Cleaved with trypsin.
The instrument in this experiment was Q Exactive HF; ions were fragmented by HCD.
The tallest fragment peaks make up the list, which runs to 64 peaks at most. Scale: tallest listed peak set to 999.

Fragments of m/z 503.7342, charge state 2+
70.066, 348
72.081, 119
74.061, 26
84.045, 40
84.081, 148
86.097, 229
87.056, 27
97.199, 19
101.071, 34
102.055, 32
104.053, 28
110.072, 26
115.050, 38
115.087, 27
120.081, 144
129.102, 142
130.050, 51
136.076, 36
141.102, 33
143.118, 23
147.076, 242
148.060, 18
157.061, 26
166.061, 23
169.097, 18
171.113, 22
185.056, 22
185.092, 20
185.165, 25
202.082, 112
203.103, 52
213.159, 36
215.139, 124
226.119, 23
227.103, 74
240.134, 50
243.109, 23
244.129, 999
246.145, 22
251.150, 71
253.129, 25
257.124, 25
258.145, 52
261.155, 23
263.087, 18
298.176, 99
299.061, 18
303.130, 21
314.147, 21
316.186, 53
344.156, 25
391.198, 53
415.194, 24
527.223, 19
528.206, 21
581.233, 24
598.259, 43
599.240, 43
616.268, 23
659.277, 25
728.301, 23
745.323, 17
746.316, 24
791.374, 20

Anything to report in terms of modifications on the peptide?
None to report.

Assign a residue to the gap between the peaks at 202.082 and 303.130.
The gap is 101.048, which matches threonine (T), residue mass 101.048.

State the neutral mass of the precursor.
1005.454 Da, i.e. (m/z − 1.00728) × 2.

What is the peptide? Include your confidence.
SNTGGQAFPQ, 99%

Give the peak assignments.
ion	m/z
y(1)	147.076
y(2)	244.129
y(3)	391.198
b(2)	202.082
b(3)	303.130
b(7)	616.268
y(1)-NH3	130.050
y(2)-H2O	226.119
y(2)-NH3	227.103
b(2)-NH3	185.056
b(6)-H2O	527.223
b(6)-NH3	528.206
b(7)-H2O	598.259
b(7)-NH3	599.240
b(8)-H2O	745.323
b(8)-NH3	746.316
int GG	115.050
int GGQ	243.109
int GQA	257.124
int GGQA	314.147
int TGGQ	344.156
immonium P	70.066
immonium T	74.061
immonium Q-NH3	84.045
immonium N	87.056
immonium Q	101.071
immonium F	120.081

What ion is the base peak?
Ion: y(2). m/z: 244.129. Corresponds to the last 2 residues (PQ), charge 1+.